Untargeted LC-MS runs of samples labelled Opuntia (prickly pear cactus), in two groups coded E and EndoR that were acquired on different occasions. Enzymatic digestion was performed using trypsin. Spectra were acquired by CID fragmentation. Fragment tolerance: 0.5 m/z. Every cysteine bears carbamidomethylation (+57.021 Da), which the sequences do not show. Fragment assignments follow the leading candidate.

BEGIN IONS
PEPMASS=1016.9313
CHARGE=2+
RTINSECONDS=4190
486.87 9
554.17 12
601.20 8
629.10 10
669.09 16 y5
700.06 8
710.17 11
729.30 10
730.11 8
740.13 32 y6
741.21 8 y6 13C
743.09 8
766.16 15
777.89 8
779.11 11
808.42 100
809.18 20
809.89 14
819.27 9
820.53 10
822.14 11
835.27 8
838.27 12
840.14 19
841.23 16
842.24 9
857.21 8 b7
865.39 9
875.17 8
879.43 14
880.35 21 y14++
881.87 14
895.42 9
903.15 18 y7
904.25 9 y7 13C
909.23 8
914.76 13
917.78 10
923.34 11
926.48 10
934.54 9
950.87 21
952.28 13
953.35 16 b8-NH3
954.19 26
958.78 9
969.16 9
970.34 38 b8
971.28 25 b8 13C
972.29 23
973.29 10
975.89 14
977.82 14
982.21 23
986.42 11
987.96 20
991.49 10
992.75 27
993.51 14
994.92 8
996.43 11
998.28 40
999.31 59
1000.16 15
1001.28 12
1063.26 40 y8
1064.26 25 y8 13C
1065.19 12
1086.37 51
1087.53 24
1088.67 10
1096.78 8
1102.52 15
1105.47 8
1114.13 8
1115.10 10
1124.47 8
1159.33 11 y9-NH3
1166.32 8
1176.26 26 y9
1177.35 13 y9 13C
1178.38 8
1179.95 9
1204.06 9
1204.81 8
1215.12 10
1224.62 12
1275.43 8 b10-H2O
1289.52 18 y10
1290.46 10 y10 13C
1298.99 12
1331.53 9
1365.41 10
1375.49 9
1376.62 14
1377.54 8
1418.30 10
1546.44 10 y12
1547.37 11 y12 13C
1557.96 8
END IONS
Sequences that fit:
1) WSNVQELLCYACDSCK	99%
Elemental formula: C85H129N23O29S3
Intensity explained: 24%
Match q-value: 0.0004
Precursor neutral mass: 2031.848 Da